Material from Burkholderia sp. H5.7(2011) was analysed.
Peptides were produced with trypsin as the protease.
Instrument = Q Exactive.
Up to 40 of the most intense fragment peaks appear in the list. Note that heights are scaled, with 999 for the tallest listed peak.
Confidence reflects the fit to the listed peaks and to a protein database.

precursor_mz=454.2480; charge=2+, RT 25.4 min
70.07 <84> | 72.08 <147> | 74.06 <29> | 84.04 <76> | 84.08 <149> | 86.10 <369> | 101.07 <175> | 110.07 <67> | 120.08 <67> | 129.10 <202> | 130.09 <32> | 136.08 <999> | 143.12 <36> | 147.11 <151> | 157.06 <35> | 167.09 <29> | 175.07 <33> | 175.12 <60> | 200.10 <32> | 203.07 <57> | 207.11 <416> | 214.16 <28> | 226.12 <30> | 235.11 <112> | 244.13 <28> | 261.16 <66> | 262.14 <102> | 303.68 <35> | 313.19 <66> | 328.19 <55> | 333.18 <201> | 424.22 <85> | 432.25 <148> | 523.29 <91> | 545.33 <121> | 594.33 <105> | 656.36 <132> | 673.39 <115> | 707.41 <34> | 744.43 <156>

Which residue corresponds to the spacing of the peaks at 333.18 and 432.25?
It works out to 99.07, which fits valine (V) (residue mass 99.07).

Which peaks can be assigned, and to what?
* 147.11 = y1
* 262.14 = y2
* 333.18 = y3
* 432.25 = y4
* 545.33 = y5
* 673.39 = y6
* 744.43 = y7
* 235.11 = b2
* 129.10 = y1-H2O
* 130.09 = y1-NH3
* 244.13 = y2-H2O
* 656.36 = y6-NH3
* 328.19 = y6-H2O^2+
* 207.11 = a2
* 200.10 = internal AQ
* 313.19 = internal AQL
* 72.08 = immonium V
* 84.04 = immonium Q-NH3
* 84.08 = immonium K-NH3
* 86.10 = immonium L/I
* 101.07 = immonium Q
* 136.08 = immonium Y

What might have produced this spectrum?
YAQLVADK - firm
Likely interfering peptide: SDLAVYNK (2+, m/z 455.24): b2 203.07, y2 261.16, y3 424.22, y4 523.29, y5 594.33, y6 707.41